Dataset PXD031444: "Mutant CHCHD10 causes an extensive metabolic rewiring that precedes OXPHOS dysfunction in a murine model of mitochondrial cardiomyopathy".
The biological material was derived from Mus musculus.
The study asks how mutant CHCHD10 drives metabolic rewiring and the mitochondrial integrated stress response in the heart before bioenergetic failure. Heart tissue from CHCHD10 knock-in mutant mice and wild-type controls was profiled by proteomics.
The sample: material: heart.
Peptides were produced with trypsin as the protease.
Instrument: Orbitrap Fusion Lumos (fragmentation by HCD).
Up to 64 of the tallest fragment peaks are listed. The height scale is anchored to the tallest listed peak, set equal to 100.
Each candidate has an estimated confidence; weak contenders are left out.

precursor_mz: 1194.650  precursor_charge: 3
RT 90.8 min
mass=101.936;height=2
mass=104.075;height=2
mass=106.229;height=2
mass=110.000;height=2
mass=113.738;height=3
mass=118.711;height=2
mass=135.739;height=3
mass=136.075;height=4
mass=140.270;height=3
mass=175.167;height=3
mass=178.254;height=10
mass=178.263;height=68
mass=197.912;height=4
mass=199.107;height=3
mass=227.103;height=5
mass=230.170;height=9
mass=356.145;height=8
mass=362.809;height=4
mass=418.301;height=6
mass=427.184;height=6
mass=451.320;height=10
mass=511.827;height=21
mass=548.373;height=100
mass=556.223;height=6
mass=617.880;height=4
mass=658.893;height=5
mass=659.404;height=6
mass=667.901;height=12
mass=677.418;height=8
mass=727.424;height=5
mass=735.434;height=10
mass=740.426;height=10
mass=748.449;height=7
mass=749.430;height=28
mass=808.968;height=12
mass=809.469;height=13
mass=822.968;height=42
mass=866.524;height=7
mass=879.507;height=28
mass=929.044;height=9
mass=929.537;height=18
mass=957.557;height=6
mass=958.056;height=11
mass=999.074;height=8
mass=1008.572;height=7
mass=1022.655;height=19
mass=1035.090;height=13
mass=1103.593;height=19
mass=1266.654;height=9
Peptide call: (tmtpro)-LGK(tmtpro)DPNTYFIVGTAMVYPEEAEPK(tmtpro)
Conf.: secure
Mods: a TMTpro tag on the N-terminus, a TMTpro tag on K3 and a TMTpro tag on K24; Calculated monoisotopic mass: 3580.9309 Da; Intensity explained: 68%; Backbone bonds with an ion: 14 of 23; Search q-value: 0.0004
Peak annotations: 451.320 is y1, 548.373 is y2, 677.418 is y3, 748.449 is y4, 1103.593 is y7, 1266.654 is y8, 418.301 is b1, 1022.655 is b4, 511.827 is b4^2, 667.901 is b7^2, 749.430 is b8^2, 822.968 is b9^2, 879.507 is b10^2, 929.044 is b11^2, 957.557 is b12^2, 659.404 is y3-H2O, 658.893 is b7-H2O^2, 740.426 is b8-H2O^2, 999.074 is b13-H2O^2, 1035.090 is b14-NH3^2, 199.107 is int PE-CO, 227.103 is int PE, 356.145 is int PEE, 427.184 is int PEEA, 556.223 is int PEEAE, 136.075 is Y immonium, 958.056 is b12^2+i